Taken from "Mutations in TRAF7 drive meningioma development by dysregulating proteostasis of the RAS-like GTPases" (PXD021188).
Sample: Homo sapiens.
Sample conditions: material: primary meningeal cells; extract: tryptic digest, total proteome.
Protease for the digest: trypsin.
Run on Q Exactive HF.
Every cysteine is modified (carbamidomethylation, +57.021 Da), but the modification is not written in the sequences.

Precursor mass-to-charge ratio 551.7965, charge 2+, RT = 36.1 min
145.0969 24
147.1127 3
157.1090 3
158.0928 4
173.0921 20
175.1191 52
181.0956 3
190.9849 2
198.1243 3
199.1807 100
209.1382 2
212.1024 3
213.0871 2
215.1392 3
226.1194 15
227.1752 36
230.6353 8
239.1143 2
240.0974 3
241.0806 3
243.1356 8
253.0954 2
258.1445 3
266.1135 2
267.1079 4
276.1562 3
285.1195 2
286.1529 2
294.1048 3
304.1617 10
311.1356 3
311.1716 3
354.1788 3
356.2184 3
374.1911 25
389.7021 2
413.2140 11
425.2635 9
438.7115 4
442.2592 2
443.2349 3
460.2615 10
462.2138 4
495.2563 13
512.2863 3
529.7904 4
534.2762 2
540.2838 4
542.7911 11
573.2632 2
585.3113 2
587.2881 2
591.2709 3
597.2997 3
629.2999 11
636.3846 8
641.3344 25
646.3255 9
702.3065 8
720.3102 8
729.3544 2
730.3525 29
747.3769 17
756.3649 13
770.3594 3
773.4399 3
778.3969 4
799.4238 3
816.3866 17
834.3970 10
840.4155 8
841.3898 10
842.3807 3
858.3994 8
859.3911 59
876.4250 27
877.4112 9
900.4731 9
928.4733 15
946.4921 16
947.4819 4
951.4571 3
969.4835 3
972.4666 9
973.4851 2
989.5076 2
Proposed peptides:
1) LIETGERER [0.99]
Elemental formula: C45H79N15O17
Monoisotopic mass: 1101.5778 Da
Precursor mass error: +0.6 ppm
Source protein: Transcription and mRNA export factor ENY2 (ENY2, Q9NPA8)
Protein's organism: Homo sapiens
Order not shown by the fragments: G5-E6
Peak labels: [(157.11, "y1-H2O"), (158.09, "y1-NH3"), (175.12, "y1"), (199.18, "a2"), (215.14, "int IE-CO"), (227.18, "b2"), (243.14, "int IE"), (286.15, "y2-H2O"), (304.16, "y2"), (356.22, "b3"), (374.19, "y6^2+"), (438.71, "y7^2+"), (442.26, "y3-H2O"), (443.23, "y3-NH3"), (460.26, "y3"), (495.26, "y8^2+"), (542.79, "precursor-H2O^2+"), (629.30, "y5-NH3"), (646.33, "y5"), (729.35, "y6-H2O"), (730.35, "y6-NH3"), (747.38, "y6"), (799.42, "b7"), (858.40, "y7-H2O"), (859.39, "y7-NH3"), (876.43, "y7"), (900.47, "a8"), (928.47, "b8"), (972.47, "y8-NH3"), (989.51, "y8")]